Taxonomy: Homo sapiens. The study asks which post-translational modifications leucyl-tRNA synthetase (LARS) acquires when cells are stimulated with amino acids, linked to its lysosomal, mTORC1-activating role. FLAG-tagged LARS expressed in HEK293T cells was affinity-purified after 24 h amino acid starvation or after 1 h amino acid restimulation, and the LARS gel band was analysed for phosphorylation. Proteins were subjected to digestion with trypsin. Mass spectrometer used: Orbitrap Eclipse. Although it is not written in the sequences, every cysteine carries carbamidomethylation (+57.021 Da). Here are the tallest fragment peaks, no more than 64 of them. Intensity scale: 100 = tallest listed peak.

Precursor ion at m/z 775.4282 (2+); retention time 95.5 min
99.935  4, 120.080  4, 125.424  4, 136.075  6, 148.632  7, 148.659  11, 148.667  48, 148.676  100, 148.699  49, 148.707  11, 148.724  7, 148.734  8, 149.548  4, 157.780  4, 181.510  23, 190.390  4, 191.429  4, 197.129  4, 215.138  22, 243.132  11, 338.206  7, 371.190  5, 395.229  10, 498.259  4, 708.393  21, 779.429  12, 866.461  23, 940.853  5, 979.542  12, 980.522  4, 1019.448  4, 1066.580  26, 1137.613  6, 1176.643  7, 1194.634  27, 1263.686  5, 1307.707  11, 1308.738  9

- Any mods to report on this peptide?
  Nope.

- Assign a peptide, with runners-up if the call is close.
  EILGASLSAPLTSYK - high

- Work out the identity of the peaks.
  * 136.075 = immonium Y
* 215.138 = a2
* 243.132 = b2
* 338.206 = b3-H2O
* 395.229 = b4-H2O
* 498.259 = y4
* 708.393 = y6
* 779.429 = y7
* 866.461 = y8
* 979.542 = y9
* 1066.580 = y10
* 1137.613 = y11
* 1194.634 = y12
* 1307.707 = y13

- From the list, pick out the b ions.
  b2.

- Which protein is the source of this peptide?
  Leucine--tRNA ligase, cytoplasmic (LARS1, Q9P2J5), residues 356 to 370.

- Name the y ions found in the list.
  y4, y6, y7, y8, y9, y10, y11, y12 and y13.

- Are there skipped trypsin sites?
  None were missed.